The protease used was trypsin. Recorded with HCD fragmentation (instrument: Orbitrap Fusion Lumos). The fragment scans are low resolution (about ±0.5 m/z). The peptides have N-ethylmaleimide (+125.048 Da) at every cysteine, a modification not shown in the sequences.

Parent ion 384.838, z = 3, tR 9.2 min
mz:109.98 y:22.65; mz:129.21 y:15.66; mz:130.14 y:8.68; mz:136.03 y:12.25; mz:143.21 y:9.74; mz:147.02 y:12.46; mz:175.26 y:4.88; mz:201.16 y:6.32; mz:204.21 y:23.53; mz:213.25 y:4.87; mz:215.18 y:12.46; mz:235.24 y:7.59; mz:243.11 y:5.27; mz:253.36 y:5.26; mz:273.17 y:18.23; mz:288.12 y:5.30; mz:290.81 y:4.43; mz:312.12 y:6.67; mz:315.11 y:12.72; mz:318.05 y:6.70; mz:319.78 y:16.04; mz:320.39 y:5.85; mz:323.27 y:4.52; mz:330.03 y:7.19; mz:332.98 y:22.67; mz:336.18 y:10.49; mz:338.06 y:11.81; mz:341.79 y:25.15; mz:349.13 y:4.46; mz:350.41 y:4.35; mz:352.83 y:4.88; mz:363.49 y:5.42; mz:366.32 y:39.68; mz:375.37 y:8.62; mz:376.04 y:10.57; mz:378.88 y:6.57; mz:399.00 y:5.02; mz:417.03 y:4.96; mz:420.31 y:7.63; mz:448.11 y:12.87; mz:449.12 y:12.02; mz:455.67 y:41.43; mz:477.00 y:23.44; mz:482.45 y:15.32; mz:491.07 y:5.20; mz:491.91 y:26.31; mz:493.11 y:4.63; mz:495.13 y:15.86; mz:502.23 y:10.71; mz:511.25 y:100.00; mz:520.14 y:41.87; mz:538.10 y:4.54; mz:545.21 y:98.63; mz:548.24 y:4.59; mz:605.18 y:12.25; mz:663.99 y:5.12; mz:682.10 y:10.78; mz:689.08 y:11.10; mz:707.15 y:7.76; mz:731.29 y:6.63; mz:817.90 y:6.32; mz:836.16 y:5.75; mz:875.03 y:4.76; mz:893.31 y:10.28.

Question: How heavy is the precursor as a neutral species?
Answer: The m/z less the proton mass (1.00728), all multiplied by 3, is 1151.492 Da.

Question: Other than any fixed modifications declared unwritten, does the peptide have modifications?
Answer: Nope.

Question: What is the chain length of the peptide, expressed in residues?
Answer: Residues: 9.

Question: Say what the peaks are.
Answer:
- 147.02: y1
- 448.11: y4
- 545.21: y5
- 273.17: y5²⁺
- 682.10: y6
- 341.79: y6²⁺
- 455.67: y7²⁺
- 520.14: y8²⁺
- 243.11: b2
- 315.11: y3-H2O
- 893.31: y7-NH3
- 511.25: y8-H2O²⁺
- 109.98: immonium H

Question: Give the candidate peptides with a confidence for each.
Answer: IECHPDEGK
Confidence: confident, 99%

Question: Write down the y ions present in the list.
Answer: y1, y4, y5, y6, y7 and y8.

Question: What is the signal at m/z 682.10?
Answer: The ion y6 accounts for m/z 682.10: the last 6 residues (HPDEGK), charge 1+.

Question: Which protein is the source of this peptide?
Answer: Mucin-2 (Muc2, Q80Z19), residues 1217 to 1225.

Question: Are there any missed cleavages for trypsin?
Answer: Missed sites: 0.